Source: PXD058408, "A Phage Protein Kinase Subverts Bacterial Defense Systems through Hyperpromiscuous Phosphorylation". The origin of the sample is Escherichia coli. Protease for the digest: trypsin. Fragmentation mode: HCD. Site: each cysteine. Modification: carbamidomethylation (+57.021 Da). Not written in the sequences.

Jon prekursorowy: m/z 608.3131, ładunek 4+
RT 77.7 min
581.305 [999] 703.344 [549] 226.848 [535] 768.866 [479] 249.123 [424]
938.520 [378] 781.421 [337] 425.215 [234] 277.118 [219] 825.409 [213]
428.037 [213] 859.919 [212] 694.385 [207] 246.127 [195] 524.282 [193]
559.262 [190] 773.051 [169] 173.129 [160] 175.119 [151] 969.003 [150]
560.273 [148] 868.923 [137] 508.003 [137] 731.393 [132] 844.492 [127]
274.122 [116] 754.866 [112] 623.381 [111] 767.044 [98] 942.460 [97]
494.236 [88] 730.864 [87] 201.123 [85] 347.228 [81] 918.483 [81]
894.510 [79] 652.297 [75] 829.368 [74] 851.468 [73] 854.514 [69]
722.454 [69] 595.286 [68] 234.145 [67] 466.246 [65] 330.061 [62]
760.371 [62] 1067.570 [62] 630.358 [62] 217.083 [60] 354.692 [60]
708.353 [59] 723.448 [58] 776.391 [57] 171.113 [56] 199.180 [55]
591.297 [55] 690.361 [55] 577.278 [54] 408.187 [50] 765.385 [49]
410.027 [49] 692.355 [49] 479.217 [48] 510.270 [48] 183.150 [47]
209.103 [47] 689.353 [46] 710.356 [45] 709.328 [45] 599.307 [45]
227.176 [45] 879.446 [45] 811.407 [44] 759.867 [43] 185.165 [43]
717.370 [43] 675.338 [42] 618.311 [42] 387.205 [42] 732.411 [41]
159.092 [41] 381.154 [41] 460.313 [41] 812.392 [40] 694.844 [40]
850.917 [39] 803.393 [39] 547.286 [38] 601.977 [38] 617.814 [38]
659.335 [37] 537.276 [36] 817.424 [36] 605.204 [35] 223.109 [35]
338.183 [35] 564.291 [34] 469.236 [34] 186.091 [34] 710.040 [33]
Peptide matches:
  IGDAHTIGTRPDNGMLSLGVSYR - high, 99%
Calculated monoisotopic mass: 2429.2121 Da; Precursor error: +4.6 ppm; Bond coverage: 16 of 22; Precursor neutral mass: 2429.223 Da
Ions assigned: [(171.113, "b_2+"), (173.129, "LS-CO internal"), (175.119, "y_1+"), (201.123, "LS internal"), (209.103, "AH internal"), (338.183, "y_2+"), (354.692, "b_7++"), (381.154, "GDAH internal"), (408.187, "y_3-NH3+"), (425.215, "y_3+"), (469.236, "b_14+++"), (494.236, "b_5+"), (524.282, "y_4+"), (577.278, "b_6-H2O+"), (581.305, "y_5+"), (595.286, "b_6+"), (617.814, "b_12++"), (618.311, "b_12++ 13C"), (690.361, "b_7-H2O+"), (694.385, "y_6+"), (703.344, "b_14++"), (759.867, "b_15-H2O++"), (760.371, "b_15-H2O++ 13C"), (765.385, "b_8+"), (768.866, "b_15++"), (773.051, "y_22+++"), (781.421, "y_7+"), (825.409, "b_16++"), (859.919, "b_17-H2O++"), (868.923, "b_17++"), (894.510, "y_8+"), (918.483, "y_17++"), (969.003, "y_18++")]